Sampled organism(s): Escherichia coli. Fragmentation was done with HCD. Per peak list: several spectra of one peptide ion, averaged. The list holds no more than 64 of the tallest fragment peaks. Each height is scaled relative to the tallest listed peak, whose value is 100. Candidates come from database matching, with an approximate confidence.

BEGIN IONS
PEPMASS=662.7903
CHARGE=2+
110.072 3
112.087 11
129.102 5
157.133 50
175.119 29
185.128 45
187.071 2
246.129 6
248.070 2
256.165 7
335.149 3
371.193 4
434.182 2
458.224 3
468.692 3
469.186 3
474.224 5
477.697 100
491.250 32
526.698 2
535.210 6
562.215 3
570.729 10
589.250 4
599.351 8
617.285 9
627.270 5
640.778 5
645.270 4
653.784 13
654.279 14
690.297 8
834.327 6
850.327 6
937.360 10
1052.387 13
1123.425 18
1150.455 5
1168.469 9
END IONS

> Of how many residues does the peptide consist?
11 residues in total.

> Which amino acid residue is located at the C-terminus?
Arginine, symbol R.

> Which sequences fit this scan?
ALADSC[Carbamidomethyl]TDC[Carbamidomethyl]RR
Est. probability: 0.99

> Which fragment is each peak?
175.119  y1
491.250  y3
434.182  y6 2+
477.697  y7 2+
535.210  y8 2+
570.729  y9 2+
627.270  y10 2+
185.128  b2
256.165  b3
371.193  b4
458.224  b5
834.327  b8
1150.455  b10
474.224  y3-NH3
589.250  y4-NH3
690.297  y5-NH3
850.327  y6-NH3
937.360  y7-NH3
468.692  y7-H2O 2+
469.186  y7-NH3 2+
1052.387  y8-NH3
526.698  y8-NH3 2+
1123.425  y9-NH3
562.215  y9-NH3 2+
157.133  a2
653.784  precursor-H2O 2+
654.279  precursor-NH3 2+
187.071  internal AD
248.070  internal SC[Carbamidomethyl]
112.087  imm(R-NH3)

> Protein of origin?
Glucokinase (glk, P0A6V8), residues 222 to 232.

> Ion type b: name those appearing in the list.
b2, b3, b4, b5, b8 and b10.

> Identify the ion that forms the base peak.
The peak at m/z 477.697 comes from y7 2+, that is, the last 7 residues (SCTDCRR), charge 2+.

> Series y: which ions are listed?
y1, y3, y6, y7, y8, y9 and y10.